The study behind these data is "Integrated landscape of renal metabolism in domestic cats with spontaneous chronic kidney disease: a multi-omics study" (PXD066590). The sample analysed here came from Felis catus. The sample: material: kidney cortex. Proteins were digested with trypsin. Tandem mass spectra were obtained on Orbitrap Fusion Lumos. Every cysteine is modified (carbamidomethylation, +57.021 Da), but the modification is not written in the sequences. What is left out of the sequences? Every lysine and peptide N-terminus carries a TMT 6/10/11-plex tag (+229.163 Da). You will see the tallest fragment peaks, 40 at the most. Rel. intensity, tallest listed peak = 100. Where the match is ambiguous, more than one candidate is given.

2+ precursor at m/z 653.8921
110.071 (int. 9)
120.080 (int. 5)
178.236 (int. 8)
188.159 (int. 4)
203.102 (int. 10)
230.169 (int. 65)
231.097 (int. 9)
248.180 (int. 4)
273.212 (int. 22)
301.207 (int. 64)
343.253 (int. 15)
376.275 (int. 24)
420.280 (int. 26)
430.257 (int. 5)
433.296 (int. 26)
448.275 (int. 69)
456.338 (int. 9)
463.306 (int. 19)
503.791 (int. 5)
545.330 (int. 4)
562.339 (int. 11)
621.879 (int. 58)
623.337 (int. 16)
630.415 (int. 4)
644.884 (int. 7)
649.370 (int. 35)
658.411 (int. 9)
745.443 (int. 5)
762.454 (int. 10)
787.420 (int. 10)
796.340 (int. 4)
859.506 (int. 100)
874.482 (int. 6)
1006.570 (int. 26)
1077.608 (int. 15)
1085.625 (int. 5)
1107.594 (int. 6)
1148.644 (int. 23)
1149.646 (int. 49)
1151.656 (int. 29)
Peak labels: Imm-F 120.080, whole tag 230.169, a1 273.212, b1 301.207, y1 376.275, a2 420.280, y6^2+ 430.257, y2 433.296, b2 448.275, y7^2+ 503.791, b3 545.330, y3 562.339, a4 630.415, prec-H2O^2+ 644.884, y4 649.370, b4 658.411, b5 745.443, y5 762.454, y6 859.506, b6 874.482, y7 1006.570
Best candidate: AFPLSEGK
Certainty: almost certain, 99%
PTMs: only the fixed ones | Intensity explained: 64% | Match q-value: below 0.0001 | Protein's organism: Felis catus | Precursor neutral mass: 1305.770 Da | Order not shown by the fragments: none